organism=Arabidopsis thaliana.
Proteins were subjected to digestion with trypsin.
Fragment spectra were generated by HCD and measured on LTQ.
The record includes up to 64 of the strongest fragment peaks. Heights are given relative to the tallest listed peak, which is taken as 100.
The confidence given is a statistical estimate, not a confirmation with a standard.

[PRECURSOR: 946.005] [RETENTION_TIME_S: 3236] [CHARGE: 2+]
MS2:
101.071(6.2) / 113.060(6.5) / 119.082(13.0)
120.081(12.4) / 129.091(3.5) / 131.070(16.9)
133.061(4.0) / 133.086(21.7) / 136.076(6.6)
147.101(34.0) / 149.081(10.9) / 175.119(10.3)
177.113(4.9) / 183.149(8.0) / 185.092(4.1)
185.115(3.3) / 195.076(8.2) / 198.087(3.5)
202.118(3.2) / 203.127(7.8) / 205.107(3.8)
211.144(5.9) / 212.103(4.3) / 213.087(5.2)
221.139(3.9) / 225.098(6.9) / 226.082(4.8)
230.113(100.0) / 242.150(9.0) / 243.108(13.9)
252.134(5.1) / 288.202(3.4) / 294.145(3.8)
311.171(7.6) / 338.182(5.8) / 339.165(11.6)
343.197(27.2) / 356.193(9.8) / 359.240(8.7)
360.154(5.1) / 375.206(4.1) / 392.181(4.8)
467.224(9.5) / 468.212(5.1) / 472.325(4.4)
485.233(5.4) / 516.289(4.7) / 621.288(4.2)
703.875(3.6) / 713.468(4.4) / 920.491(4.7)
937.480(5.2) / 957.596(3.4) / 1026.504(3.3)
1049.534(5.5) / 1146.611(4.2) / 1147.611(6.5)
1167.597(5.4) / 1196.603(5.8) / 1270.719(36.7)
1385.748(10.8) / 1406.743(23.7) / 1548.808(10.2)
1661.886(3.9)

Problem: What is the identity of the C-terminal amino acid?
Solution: R, arginine.

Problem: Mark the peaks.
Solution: 101.071 (Q immonium); 136.076 (Y immonium); 175.119 (y1); 185.092 (int. PS); 202.118 (a2); 212.103 (b2-H2O); 213.087 (b2-NH3); 230.113 (b2); 242.150 (int. QI); 288.202 (y2); 343.197 (b3); 359.240 (y3); 392.181 (int. IYD); 472.325 (y4); 621.288 (b5); 713.468 (y6); 957.596 (y8); 1270.719 (y11); 1385.748 (y12); 1548.808 (y13); 1661.886 (y14)

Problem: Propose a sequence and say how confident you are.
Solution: TQIYDPSEMIQIIAIR, 99%
Apparently also in the isolation window: QNLEPLFEQYINNLR, 2+, precursor 945.99. Ions: 243.108 (b2); 356.193 (b3); 485.233 (b4); 516.289 (y4); 920.491 (y7); 1049.534 (y8); 1196.603 (y9); 1406.743 (y11)